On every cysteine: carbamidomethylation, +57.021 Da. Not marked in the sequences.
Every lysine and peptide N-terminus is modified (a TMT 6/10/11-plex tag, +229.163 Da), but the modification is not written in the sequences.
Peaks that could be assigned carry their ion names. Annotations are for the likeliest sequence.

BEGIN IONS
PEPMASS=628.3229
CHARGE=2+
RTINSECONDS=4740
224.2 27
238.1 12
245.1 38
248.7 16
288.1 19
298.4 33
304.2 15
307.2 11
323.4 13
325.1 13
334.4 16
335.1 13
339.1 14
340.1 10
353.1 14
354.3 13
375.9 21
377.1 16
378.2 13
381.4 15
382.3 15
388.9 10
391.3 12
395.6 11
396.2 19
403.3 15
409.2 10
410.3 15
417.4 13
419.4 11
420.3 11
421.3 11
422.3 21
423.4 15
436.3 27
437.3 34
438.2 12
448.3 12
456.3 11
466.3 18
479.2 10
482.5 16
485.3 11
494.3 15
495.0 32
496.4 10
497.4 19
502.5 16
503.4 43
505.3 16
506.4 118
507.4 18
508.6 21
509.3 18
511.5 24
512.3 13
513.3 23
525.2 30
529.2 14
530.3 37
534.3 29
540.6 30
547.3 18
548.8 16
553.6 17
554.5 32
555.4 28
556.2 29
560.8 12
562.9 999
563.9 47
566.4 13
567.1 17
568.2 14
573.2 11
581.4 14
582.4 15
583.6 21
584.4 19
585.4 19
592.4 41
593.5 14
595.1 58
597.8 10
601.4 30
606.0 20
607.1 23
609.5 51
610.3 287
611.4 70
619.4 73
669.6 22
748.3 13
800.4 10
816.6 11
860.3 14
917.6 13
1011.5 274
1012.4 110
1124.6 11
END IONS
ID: no reliable match
Neutral mass: 1254.631 Da

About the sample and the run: The sample was sourced from Homo sapiens. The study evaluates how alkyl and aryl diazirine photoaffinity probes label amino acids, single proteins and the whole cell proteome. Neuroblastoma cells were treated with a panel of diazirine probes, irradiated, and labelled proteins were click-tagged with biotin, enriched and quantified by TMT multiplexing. Experimental condition: strain: SK-N-SH; material: cells; extract: streptavidin enrichment of probe-labelled proteins, tryptic peptides; fraction: fraction 2. Digestion of the proteins employed trypsin. The mass spectrometer used was Orbitrap Fusion, with CID as the fragmentation method. Fragments were measured at unit resolution, so match them within 0.5 m/z.